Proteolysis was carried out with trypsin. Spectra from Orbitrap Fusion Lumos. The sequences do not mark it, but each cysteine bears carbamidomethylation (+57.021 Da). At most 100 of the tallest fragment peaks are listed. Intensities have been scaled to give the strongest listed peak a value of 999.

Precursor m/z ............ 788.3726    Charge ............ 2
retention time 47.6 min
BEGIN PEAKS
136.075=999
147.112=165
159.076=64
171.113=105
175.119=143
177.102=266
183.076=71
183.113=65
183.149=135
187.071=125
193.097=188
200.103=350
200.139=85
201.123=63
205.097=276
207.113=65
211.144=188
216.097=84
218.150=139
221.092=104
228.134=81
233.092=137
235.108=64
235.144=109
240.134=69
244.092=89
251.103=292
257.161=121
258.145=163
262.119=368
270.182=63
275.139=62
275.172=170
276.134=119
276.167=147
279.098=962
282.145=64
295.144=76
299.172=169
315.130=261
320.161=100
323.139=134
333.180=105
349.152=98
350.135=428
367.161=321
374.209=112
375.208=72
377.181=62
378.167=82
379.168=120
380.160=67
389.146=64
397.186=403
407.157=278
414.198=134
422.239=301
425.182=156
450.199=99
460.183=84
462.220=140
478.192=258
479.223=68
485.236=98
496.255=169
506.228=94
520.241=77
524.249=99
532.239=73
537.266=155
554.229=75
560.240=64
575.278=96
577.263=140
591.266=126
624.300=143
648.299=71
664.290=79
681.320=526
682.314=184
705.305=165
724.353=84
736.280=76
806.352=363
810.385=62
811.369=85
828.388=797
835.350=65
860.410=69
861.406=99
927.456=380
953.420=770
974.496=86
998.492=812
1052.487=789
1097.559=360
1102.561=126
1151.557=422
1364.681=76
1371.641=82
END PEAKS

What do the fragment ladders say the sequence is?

Precursor neutral mass is 1574.731 Da (m/z 788.3726, charge state 2+).

y series, read from the C-terminus, beginning at water plus a proton (19.018):
y1 147.112: +128.094 = K
y2 218.150: +71.038 = A
y3 333.180: +115.030 = D
y4 462.220: +129.040 = E
y5 591.266: +129.046 = E
y6 705.305: +114.039 = N
y? 1052.487: +347.182 = a gap of unknown composition
y? 1151.557: +99.070 = V
y? 1371.641: +220.084 = tentatively G + Y, order unknown
From the end of the y ladder to the whole peptide (MH+): 204.10 = tentatively F + G, order unknown

The b-ion series, read from the N-terminus, with a start of 1.007 (one proton):
b2 205.097: +204.090 = tentatively F + G, order unknown
b3 262.119: +57.022 = G
b4 425.182: +163.063 = Y
b5 524.249: +99.067 = V

Result: <204.090>GYV<347.182>NEEDAK, incomplete where a mass is shown.

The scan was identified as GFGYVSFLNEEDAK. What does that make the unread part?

Gap 204.090 -> GF (204.090)
Gap 347.182 -> SFL (347.185)
The whole peptide comes to 1574.725 Da, against 1574.731 measured.

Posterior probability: 0.99
Fragment annotation: 136.075 is Imm-Y, 147.112 is y1, 177.102 is a2, 200.139 is y2-H2O, 201.123 is y2-NH3, 205.097 is b2, 218.150 is y2, 262.119 is b3, 320.161 is int GYV, 333.180 is y3, 397.186 is a4, 425.182 is b4, 462.220 is y4, 496.255 is a5, 524.249 is b5, 591.266 is y5, 705.305 is y6, 1052.487 is y9, 1151.557 is y10, 1371.641 is y12